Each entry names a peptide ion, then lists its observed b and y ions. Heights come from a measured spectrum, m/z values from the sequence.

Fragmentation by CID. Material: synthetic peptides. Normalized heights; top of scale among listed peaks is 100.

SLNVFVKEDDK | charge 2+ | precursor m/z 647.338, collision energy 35
201.123;4 b2
262.140;37 y2
315.166;18 b3
317.656;1 y5^2
367.190;1 y6^2
377.167;7 y3
414.235;11 b4
459.258;1 b8^2
490.258;3 y8^2
506.209;16 y4
561.303;8 b5
574.285;1 b10^2
603.822;8 y10^2
634.304;28 y5
660.372;6 b6
733.373;35 y6
788.466;1 b7
880.441;100 y7
917.509;9 b8
979.509;23 y8
1032.536;75 b9
1093.552;25 y9
1147.563;14 b10
1206.636;1 y10

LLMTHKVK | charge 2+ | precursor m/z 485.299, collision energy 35
147.113;3 y1
227.175;31 b2
246.181;5 y2
256.171;1 y4^2
306.695;1 y5^2
358.216;3 b3
362.712;1 b6^2
372.215;40 y6^2
374.276;7 y3
412.247;3 b7^2
428.757;34 y7^2
459.264;3 b4
511.335;16 y4
596.323;5 b5
612.383;38 y5
724.417;13 b6
743.423;100 y6
823.486;34 b7
856.507;5 y7

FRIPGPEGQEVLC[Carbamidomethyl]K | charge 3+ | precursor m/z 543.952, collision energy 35
209.134;1 b3^2
210.617;1 y3^2
257.660;1 b4^2
260.152;1 y4^2
286.171;1 b5^2
304.177;12 b2
307.143;29 y2
324.673;2 y5^2
334.698;17 b6^2
388.702;15 y6^2
399.219;79 b7^2
417.213;90 y7^2
417.261;90 b3
420.228;52 y3
427.730;29 b8^2
491.759;56 b9^2
514.314;3 b4
519.296;64 y4
530.261;28 y9^2
556.280;40 b10^2
558.771;1 y10^2
571.335;38 b5
605.814;79 b11^2
607.298;100 y11^2
648.339;75 y5
662.356;66 b12^2
663.840;9 y12^2
668.388;1 b6
741.890;2 y13^2
742.372;81 b13^2
776.397;21 y6
797.430;39 b7
833.419;48 y7
854.452;10 b8
962.461;6 y8
982.510;4 b9
1059.514;1 y9
1111.553;1 b10
1116.535;2 y10
1210.621;1 b11
1213.588;1 y11
1323.706;1 b12

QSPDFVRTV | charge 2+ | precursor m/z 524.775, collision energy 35
216.098;15 b2
219.134;7 y2
311.190;1 y5^2
313.151;1 b3
368.703;1 y6^2
375.235;60 y3
415.711;1 b7^2
417.229;100 y7^2
428.178;2 b4
460.745;2 y8^2
466.235;4 b8^2
474.303;60 y4
575.246;2 b5
621.372;17 y5
674.314;2 b6
736.399;4 y6
830.416;2 b7
833.452;52 y7
920.484;1 y8
931.463;1 b8

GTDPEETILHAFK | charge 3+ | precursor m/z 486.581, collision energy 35
147.113;1 y1
159.076;3 b2
183.113;1 y3^2
251.642;1 y4^2
274.103;2 b3
294.181;1 y2
308.184;1 y5^2
364.726;1 y6^2
365.218;1 y3
371.156;1 b4
415.250;2 y7^2
479.771;1 y8^2
500.199;1 b5
502.277;1 y4
544.293;1 y9^2
547.262;1 b10^2
582.780;1 b11^2
592.819;57 y10^2
615.361;2 y5
629.241;1 b6
650.333;100 y11^2
656.314;1 b12^2
700.856;1 y12^2
728.445;1 y6
730.289;1 b7
829.493;1 y7
843.373;1 b8
956.457;1 b9
958.536;1 y8

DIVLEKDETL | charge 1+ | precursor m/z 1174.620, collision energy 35
328.187;2 b3
362.192;1 y3
441.271;10 b4
477.219;1 y4
570.313;24 b5
605.314;36 y5
698.408;22 b6
734.357;27 y6
813.435;64 b7
847.441;32 y7
942.478;100 b8
946.509;18 y8
1043.526;75 b9
1059.593;25 y9

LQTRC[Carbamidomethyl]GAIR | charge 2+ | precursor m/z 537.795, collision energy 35
175.119;38 y1
242.150;20 b2
250.153;1 b4^2
288.203;6 y2
330.168;1 b5^2
343.198;3 b3
359.240;5 y3
366.700;5 y6^2
394.198;6 b7^2
416.262;20 y4
417.224;19 y7^2
450.740;3 b8^2
481.253;14 y8^2
499.299;20 b4
576.292;40 y5
659.329;9 b5
716.351;10 b6
732.393;1 y6
787.388;41 b7
833.441;3 y7
900.472;100 b8

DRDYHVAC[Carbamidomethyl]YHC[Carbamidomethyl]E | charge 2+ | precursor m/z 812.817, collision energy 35
272.135;5 b2
308.091;11 y2
387.162;23 b3
420.144;1 y6^2
429.199;2 b7^2
445.150;23 y3
509.214;8 b8^2
538.208;3 y8^2
550.226;28 b4
590.746;5 b9^2
608.213;19 y4
619.740;3 y9^2
659.275;51 b10^2
677.253;3 y10^2
687.284;24 b5
739.290;43 b11^2
755.304;100 y11^2
768.244;47 y5
786.353;70 b6
839.281;65 y6
857.390;39 b7
938.349;22 y7
1017.421;14 b8
1075.408;10 y8
1180.484;44 b9
1238.472;19 y9
1317.543;22 b10
1353.499;6 y10

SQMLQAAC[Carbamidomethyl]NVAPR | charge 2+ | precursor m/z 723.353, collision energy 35
216.098;7 b2
272.172;82 y2
343.209;65 y3
347.138;18 b3
394.198;1 y7^2
442.277;10 y4
460.222;16 b4
493.745;2 y9^2
550.287;2 y10^2
556.320;19 y5
588.281;13 b5
615.808;9 y11^2
659.318;22 b6
679.837;2 y12^2
716.351;37 y6
730.355;4 b7
787.388;55 y7
858.425;64 y8
890.386;10 b8
986.484;51 y9
1004.429;5 b9
1099.568;18 y10
1103.497;59 b10
1174.534;100 b11
1230.608;11 y11
1271.587;3 b12